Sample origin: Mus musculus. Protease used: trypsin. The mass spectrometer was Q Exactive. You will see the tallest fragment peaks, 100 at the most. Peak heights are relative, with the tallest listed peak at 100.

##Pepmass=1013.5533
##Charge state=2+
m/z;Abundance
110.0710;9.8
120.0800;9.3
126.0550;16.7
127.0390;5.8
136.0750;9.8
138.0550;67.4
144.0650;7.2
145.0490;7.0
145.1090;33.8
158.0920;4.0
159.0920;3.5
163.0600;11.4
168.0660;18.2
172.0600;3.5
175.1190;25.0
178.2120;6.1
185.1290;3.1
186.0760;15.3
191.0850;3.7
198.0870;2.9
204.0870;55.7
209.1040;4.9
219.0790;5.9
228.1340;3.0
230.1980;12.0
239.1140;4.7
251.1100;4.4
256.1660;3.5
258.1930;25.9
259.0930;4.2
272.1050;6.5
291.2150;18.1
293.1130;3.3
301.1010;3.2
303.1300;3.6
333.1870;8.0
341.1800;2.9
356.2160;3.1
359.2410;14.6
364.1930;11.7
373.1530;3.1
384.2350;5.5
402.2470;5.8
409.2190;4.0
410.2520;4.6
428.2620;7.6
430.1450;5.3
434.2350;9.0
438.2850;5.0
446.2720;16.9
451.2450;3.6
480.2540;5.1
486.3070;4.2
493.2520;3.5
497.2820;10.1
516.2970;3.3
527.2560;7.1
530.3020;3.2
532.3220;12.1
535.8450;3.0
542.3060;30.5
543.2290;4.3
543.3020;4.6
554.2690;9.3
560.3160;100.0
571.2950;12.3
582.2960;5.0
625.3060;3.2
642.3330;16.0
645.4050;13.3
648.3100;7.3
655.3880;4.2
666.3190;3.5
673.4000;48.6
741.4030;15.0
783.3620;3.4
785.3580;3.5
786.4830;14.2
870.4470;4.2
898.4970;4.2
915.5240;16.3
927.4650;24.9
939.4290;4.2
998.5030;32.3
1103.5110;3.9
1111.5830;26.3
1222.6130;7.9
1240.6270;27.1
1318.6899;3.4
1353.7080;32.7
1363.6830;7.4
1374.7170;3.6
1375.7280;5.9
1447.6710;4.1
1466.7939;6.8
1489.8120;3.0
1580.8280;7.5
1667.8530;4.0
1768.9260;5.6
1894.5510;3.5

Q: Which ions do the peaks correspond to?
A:
b4 560.3160
b5 673.4000
intact tag 145.1090
y13 1353.7080
y10 998.5030
b4-H2O 542.3060
y12 1240.6270
y11 1111.5830
b1 258.1930
y1 175.1190
y9 927.4650
b3 446.2720
b7 915.5240
y6 642.3330
y7 741.4030
b2 359.2410
b6 786.4830
a5 645.4050
y5 571.2950
a4 532.3220
a1 230.1980
Imm-H 110.0710
y5-NH3 554.2690
y4 434.2350
y3 333.1870
y12-H2O 1222.6130
b3-H2O 428.2620
y15 1580.8280
y14 1466.7939
y17 1768.9260
internal-AH 209.1040
internal-HT 239.1140
b5-H2O 655.3880
b7-NH3 898.4970
y8 870.4470
internal-VAHT 409.2190
y16 1667.8530
y1-NH3 158.0920
internal-TSN 303.1300
y6-NH3 625.3060
internal-ILE 356.2160
internal-LA 185.1290
internal-NI 228.1340

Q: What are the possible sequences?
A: {"[+144.1021]-LTSNILELAGEVAHTTGR": "firm"}

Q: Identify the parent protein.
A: Histone H2A-Bbd type 1 (H2ab1, Q9CQ70), residues 56 to 73; it is shared, with other genes numbering 4.